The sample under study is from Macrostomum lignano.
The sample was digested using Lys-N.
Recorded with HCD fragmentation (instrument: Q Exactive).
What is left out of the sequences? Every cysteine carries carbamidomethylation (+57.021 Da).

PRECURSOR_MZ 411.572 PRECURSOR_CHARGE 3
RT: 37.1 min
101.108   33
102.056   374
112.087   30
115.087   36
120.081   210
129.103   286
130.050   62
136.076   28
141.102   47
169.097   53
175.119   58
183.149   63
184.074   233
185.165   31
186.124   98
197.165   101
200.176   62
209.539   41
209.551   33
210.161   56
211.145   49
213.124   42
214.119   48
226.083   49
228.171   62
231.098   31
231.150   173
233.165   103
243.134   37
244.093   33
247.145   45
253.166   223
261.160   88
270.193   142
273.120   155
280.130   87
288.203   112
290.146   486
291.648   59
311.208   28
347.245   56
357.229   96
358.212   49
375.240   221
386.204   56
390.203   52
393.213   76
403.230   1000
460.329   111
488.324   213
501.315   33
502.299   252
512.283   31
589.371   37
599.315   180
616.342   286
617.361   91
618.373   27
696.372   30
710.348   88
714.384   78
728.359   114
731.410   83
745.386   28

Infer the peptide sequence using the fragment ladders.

Precursor m/z 411.572 at 3+ works out to 1231.694 Da neutral mass.

y series | from C-terminus | start H2O + H+ (19.018):
y2 290.146: +271.128 = a gap consistent with D + R
y3 403.230: +113.084 = L/I
y4 502.299: +99.069 = V
y5 616.342: +114.043 = N
y6 745.386: +129.044 = E
Mass difference, last y ion to MH+: 487.32 = a stretch that the mass alone does not identify

The b series is read from the N-terminus and starts from a proton (1.007):
b2 228.171: +227.164 = a gap consistent with K + V
b3 375.240: +147.069 = F
b4 488.324: +113.084 = L/I
b5 617.361: +129.037 = E
b6 731.410: +114.049 = N

Partial sequence: <gap 227.164>FLENVL<gap 271.128>. L stands for leucine or isoleucine, which have the same mass.

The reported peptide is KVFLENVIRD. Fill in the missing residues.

227.164 Da is KV, whose residues add up to 227.163.
271.128 Da is RD, whose residues add up to 271.128.
Peptide mass: 1231.692 Da (calculated).

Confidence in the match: 99%
Ion assignments:
| m/z | ion |
|---|---|
| 101.108 | a1 |
| 102.056 | imm E |
| 112.087 | imm R-NH3 |
| 120.081 | imm F |
| 186.124 | NV-CO internal |
| 200.176 | a2 |
| 210.161 | b2-H2O |
| 211.145 | b2-NH3 |
| 214.119 | NV internal |
| 226.083 | EN-H2O internal |
| 228.171 | b2 |
| 233.165 | FL-CO internal |
| 243.134 | LE internal |
| 244.093 | EN internal |
| 247.145 | VF internal |
| 261.160 | FL internal |
| 270.193 | IR internal |
| 273.120 | y2-NH3 |
| 290.146 | y2 |
| 347.245 | a3 |
| 357.229 | b3-H2O |
| 358.212 | b3-NH3 |
| 375.240 | b3 |
| 386.204 | y3-NH3 |
| 390.203 | FLE internal |
| 403.230 | y3 |
| 460.329 | a4 |
| 488.324 | b4 |
| 502.299 | y4 |
| 589.371 | a5 |
| 599.315 | y5-NH3 |
| 616.342 | y5 |
| 617.361 | b5 |
| 714.384 | b6-NH3 |
| 728.359 | y6-NH3 |
| 731.410 | b6 |
| 745.386 | y6 |